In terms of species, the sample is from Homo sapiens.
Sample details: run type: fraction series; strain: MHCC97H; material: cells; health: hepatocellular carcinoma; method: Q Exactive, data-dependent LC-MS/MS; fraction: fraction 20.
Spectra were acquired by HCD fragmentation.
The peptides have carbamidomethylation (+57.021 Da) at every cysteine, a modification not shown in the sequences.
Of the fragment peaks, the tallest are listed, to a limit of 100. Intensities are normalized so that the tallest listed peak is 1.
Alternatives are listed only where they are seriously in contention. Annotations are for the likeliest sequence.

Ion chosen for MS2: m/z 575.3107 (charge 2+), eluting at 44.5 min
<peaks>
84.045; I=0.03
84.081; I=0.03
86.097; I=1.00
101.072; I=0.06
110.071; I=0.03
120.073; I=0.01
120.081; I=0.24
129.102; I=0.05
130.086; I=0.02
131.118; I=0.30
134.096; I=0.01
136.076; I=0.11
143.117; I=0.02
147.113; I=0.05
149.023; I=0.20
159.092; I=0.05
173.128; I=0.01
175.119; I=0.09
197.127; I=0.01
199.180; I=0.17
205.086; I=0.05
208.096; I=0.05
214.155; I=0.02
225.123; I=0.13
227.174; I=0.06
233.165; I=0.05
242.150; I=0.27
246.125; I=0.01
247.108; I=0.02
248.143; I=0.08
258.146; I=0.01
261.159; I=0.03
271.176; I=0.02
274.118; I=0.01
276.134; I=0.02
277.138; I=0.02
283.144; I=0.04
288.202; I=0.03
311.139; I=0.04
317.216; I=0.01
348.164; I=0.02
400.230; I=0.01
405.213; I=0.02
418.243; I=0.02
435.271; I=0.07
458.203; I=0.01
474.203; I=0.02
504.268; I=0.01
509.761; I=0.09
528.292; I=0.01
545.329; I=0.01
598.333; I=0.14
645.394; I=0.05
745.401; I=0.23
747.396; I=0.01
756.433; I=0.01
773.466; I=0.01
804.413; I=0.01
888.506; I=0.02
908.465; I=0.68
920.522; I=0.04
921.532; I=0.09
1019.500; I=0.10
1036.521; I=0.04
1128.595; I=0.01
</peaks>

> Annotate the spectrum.
- 84.045: immonium Q-NH3
- 86.097: immonium L/I
- 101.072: immonium Q
- 120.081: immonium F
- 136.076: immonium Y
- 175.119: y1
- 214.155: a2
- 225.123: b2-NH3
- 233.165: int FL-CO
- 242.150: b2
- 261.159: int FL
- 271.176: y2-NH3
- 283.144: int YF-CO
- 288.202: y2
- 311.139: int YF
- 405.213: b3
- 418.243: y3-NH3
- 435.271: y3
- 458.203: int FYF
- 474.203: int YFY
- 598.333: y4
- 745.401: y5
- 908.465: y6
- 1019.500: y7-NH3
- 1036.521: y7

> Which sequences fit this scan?
#1 LQYFYFLR	99%

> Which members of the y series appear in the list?
y1, y2, y3, y4, y5, y6 and y7.

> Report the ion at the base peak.
That peak, m/z 86.097, is immonium L/I: the immonium ion of leucine or isoleucine.